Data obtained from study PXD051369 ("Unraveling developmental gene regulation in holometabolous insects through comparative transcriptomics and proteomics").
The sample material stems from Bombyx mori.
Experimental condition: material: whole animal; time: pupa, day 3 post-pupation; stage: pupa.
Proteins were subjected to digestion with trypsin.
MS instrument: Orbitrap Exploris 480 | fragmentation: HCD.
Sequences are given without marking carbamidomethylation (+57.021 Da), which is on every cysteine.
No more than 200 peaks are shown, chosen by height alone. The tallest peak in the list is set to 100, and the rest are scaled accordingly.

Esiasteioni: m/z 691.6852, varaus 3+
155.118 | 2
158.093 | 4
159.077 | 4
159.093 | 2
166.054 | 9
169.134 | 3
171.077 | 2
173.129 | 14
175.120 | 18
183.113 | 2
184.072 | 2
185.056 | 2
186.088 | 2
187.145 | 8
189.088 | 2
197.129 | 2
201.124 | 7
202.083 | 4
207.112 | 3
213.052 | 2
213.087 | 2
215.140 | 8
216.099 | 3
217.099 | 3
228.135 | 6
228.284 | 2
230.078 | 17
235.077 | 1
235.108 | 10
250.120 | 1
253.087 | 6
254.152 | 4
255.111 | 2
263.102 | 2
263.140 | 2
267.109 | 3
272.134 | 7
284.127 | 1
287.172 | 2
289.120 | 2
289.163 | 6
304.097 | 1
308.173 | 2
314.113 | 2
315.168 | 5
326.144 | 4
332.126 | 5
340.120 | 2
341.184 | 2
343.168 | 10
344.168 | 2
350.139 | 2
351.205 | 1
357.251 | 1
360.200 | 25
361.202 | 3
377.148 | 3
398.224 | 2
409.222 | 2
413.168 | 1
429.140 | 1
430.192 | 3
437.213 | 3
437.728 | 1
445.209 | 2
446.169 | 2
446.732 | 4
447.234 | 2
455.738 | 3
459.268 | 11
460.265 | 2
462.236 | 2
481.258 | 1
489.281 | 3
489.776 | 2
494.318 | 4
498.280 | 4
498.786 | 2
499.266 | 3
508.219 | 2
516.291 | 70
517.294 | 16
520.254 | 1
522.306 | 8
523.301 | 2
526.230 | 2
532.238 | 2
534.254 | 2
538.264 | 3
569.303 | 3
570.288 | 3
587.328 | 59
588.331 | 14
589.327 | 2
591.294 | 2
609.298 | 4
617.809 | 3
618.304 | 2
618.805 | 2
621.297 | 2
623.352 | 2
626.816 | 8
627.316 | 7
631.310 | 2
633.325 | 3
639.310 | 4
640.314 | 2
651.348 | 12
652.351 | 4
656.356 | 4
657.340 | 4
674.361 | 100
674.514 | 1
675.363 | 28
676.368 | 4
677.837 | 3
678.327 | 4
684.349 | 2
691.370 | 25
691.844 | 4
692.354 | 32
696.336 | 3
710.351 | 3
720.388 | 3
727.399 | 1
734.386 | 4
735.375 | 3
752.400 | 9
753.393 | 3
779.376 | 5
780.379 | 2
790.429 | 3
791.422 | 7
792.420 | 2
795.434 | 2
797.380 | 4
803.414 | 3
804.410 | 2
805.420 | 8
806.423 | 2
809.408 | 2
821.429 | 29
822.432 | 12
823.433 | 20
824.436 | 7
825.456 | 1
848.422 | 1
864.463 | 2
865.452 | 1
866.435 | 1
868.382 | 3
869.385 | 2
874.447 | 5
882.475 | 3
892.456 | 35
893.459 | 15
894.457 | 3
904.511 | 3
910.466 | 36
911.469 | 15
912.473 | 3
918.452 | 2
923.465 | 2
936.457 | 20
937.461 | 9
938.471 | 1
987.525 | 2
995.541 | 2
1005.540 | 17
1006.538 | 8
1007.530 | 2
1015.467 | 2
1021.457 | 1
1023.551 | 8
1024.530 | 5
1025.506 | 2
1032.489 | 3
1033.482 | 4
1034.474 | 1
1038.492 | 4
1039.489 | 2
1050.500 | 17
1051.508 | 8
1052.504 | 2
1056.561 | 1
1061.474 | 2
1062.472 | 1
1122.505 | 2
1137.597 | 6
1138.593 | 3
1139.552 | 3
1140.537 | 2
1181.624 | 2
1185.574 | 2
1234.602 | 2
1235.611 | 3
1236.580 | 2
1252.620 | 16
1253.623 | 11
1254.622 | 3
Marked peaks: 175.120 y1 +R, 289.163 y2 +N, 360.200 y3 +A, 459.268 y4 +V, 516.291 y5 +G, 587.328 y6 +A, 674.361 y7 +S, 821.429 y8 +F, 936.457 y9 +D, 1050.500 y10 +N, 215.140 b2 +LT, 522.306 b5 +GLH, 651.348 b6 +E, 752.400 b7 +T, 823.433 b8 +A, 910.466 b9 +S, 455.738 b9(2+), 1023.551 b10 +I, 1137.597 b11 +N, 569.303 b11(2+), 1252.620 b12 +D, 626.816 b12(2+), 779.376 b15(2+) +FSA, 158.093 y1-NH3, 272.134 y2-NH3, 499.266 y5-NH3, 656.356 y7-H2O, 657.340 y7-NH3, 803.414 y8-H2O, 918.452 y9-H2O, 1032.489 y10-H2O, 1033.482 y10-NH3, 197.129 b2-H2O, 254.152 b3-H2O, 734.386 b7-H2O, 805.420 b8-H2O, 892.456 b9-H2O, 446.732 b9-H2O(2+), 1005.540 b10-H2O, 1234.602 b12-H2O, 617.809 b12-H2O(2+), 848.422 b17-H2O(2+), 187.145 a2, 623.352 a6, 795.434 a8, 882.475 a9, 159.077 internal-TG, 173.129 internal-SI-CO, 183.113 internal-SI-H2O, 186.088 internal-AN, 201.124 internal-SI, 202.083 internal-ND-CO, 207.112 internal-FS-CO, 216.099 internal-SAG, 217.099 internal-FS-H2O, 228.135 internal-IN, 230.078 internal-ND, 235.108 internal-FS, 263.102 internal-DF, 267.109 internal-HE, 308.173 internal-GLH, 315.168 internal-SIN, 332.126 internal-DFS-H2O, 350.139 internal-DFS, 377.148 internal-NDF, 409.222 internal-TGLH, 430.192 internal-SIND, 437.213 internal-GLHE, 361.202 y3 isotope, 447.234 b9-H2O(2+) isotope, 517.294 y5 isotope, 588.331 y6 isotope, 627.316 b12(2+) isotope, 652.351 b6 isotope, 675.363 y7 isotope, 676.368 y7 2nd isotope, 804.410 y8-H2O isotope, 806.423 b8-H2O isotope, 822.432 y8 isotope, 824.436 b8 isotope, 893.459 b9-H2O isotope, 894.457 b9-H2O 2nd isotope, 911.469 b9 isotope, 912.473 b9 2nd isotope, 937.461 y9 isotope, 938.471 y9 2nd isotope, 1006.538 b10-H2O isotope, 1051.508 y10 isotope, 1052.504 y10 2nd isotope, 1138.593 b11 isotope, 1253.623 b12 isotope, 1254.622 b12 2nd isotope
Sequence: LTGLHETASINDFSAGVANR [99%]
Precursor mass error: +2.5 ppm
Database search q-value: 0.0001
Observed mass: 2072.034 Da
Order not shown by the fragments: L1-T2, G3-H5